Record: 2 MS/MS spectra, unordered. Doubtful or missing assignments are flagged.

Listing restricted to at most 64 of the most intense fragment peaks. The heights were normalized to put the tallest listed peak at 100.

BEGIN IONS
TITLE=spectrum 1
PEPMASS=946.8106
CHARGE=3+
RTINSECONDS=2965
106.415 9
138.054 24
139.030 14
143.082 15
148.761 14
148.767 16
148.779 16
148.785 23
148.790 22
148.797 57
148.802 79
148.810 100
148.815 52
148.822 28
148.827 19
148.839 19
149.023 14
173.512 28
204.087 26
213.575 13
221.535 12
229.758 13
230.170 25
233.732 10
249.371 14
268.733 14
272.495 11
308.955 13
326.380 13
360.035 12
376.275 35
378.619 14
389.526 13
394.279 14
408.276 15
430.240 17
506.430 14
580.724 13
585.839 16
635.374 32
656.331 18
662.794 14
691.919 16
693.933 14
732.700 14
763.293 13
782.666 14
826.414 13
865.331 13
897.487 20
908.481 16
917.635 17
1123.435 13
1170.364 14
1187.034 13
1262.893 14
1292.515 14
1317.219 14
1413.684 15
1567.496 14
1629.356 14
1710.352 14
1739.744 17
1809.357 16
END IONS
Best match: [TMT6plex]-EK[TMT6plex]VEPEVLSTDTQTS[Phospho]PEPGTR (prob. 0.30)
Peak identities:
| m/z | ion |
|---|---|
| 230.170 | cleaved tag |
| 408.276 | b3++ |
| 430.240 | y4 |
| 585.839 | b6++ |
| 635.374 | b7++ |
| 656.331 | y6 |
| 691.919 | b8++ |
| 826.414 | y8-H3PO4 |

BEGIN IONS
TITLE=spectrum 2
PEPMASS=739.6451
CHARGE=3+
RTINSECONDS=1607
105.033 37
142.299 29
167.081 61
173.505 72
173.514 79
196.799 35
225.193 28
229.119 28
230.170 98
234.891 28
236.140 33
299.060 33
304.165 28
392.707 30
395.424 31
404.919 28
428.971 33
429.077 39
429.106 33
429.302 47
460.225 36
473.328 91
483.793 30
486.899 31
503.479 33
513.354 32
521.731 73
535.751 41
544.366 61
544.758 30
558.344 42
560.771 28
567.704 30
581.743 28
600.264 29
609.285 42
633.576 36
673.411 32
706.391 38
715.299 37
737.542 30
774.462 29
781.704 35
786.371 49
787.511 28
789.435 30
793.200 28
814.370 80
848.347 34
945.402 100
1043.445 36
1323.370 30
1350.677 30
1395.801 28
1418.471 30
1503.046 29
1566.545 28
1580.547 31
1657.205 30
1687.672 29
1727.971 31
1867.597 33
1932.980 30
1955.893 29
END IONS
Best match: [Acetyl]-ASEDNRVPS[Phospho]PPPTGDDGGGGGR (prob. 0.80)
Peak identities:
| m/z | ion |
|---|---|
| 460.225 | y6 |
| 521.731 | y12++ |
| 715.299 | b6 |
| 786.371 | a7 |
| 814.370 | b7 |
| 848.347 | y10 |
| 945.402 | y11 |

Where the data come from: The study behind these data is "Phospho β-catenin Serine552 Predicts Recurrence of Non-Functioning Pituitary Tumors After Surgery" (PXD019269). Sample from Homo sapiens. Phosphoproteomic comparison of non-functioning pituitary neuroendocrine tumours grouped as non-invasive/non-recurrent, invasive and recurrent, aiming to find phosphorylation markers of recurrence after surgery. Tumour lysates were pooled per subgroup, TMT 4-plex labelled, combined, fractionated into 12 fractions and each fraction run in duplicate. SDS lysis of frozen tumour tissue, pooling per subgroup, trypsin digestion, TMT 4-plex labelling, basic pH RP fractionation into 12 fractions, TiO2 phosphopeptide enrichment; nanoLC-MS/MS on Orbitrap Fusion/Velos, HCD, data-dependent. Enzymatic digestion was performed using trypsin. Peptides were fragmented with HCD.